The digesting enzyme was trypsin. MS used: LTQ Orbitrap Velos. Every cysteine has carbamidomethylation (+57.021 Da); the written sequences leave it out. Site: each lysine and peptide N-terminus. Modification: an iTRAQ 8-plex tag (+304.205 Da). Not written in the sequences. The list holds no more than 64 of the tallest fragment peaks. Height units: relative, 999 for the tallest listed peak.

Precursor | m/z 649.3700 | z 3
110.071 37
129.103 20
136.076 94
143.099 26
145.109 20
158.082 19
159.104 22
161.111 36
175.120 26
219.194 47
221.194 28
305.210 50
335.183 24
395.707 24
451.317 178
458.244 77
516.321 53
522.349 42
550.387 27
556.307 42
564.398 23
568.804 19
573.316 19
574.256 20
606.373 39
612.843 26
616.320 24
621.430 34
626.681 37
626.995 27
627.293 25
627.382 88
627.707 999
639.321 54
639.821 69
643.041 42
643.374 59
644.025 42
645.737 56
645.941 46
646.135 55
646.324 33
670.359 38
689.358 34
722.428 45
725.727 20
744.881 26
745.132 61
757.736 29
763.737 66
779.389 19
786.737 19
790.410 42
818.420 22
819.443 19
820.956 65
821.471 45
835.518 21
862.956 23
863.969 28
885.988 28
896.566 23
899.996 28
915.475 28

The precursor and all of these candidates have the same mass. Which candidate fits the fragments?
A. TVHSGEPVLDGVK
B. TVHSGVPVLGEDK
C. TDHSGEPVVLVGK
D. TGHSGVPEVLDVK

A, peptide TVHSGEPVLDGVK. How many b and y ions match? 10 for A, 1 for B, 2 for C and 2 for D.

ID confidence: 0.90
What each peak is: 451.317 = y1, 550.387 = y2, 722.428 = y4, 835.518 = y5, 516.321 = y7++, 915.475 = b6, 458.244 = b6++, 556.307 = b8++, 612.843 = b9++, 670.359 = b10++, 643.374 = p-H2O+++, 110.071 = Imm-H, 305.210 = intact tag